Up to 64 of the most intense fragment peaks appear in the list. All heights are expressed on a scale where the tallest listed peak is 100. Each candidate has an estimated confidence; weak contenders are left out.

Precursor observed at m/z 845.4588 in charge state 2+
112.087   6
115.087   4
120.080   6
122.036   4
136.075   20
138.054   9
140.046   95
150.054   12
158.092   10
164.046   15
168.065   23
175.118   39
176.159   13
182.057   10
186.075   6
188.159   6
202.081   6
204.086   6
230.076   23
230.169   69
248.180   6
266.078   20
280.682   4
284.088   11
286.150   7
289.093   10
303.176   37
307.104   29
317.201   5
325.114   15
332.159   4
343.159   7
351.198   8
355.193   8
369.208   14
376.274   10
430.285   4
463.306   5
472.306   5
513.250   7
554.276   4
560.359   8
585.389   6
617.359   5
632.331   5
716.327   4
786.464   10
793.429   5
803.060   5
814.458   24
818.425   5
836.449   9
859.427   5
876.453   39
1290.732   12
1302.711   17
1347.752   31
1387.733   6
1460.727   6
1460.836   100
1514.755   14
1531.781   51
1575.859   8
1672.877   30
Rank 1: NDLGGK[+229.1629]PFSLEGAR (confident)
Chemical formula: C71[13C]4H121N20[15N]O23
Monoisotopic mass: 1688.9049 Da
Precursor mass error: -1.1 ppm
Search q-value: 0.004
Source protein: Uncharacterized protein (NEMVEDRAFT_v1g243450, A7S7W7)
Taxon: Nematostella vectensis
Peaks accounted for:
112.087   6 (imm. R-NH3)
115.087   4 (?)
120.080   6 (imm. F)
122.036   4 (?)
136.075   20 (?)
138.054   9 (?)
140.046   95 (?)
150.054   12 (?)
158.092   10 (y1-NH3)
164.046   15 (?)
168.065   23 (?)
175.118   39 (y1)
176.159   13 (?)
182.057   10 (?)
186.075   6 (?)
188.159   6 (?)
202.081   6 (a2)
204.086   6 (?)
230.076   23 (b2)
230.169   69 (whole tag)
248.180   6 (?)
266.078   20 (?)
280.682   4 (?)
284.088   11 (?)
286.150   7 (y3-NH3)
289.093   10 (?)
303.176   37 (y3)
307.104   29 (?)
317.201   5 (?)
325.114   15 (?)
332.159   4 (internal PFS)
343.159   7 (b3)
351.198   8 (?)
355.193   8 (?)
369.208   14 (?)
376.274   10 (?)
430.285   4 (?)
463.306   5 (?)
472.306   5 (internal GGK[+229.1629])
513.250   7 (?)
554.276   4 (?)
560.359   8 (?)
585.389   6 (internal LGGK[+229.1629])
617.359   5 (y9++)
632.331   5 (y6)
716.327   4 (?)
786.464   10 (a6)
793.429   5 (?)
803.060   5 (?)
814.458   24 (b6)
818.425   5 (?)
836.449   9 (prec-H2O++)
859.427   5 (y8-NH3)
876.453   39 (y8)
1290.732   12 (y10)
1302.711   17 (?)
1347.752   31 (y11)
1387.733   6 (b11)
1460.727   6 (?)
1460.836   100 (y12)
1514.755   14 (?)
1531.781   51 (?)
1575.859   8 (y13)
1672.877   30 (?)

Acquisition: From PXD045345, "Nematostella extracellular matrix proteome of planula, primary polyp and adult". Material from Nematostella vectensis was analysed. Sample conditions: material: decellularized mesoglea (extracellular matrix). The proteins had been digested by trypsin. Instrument used: Q Exactive.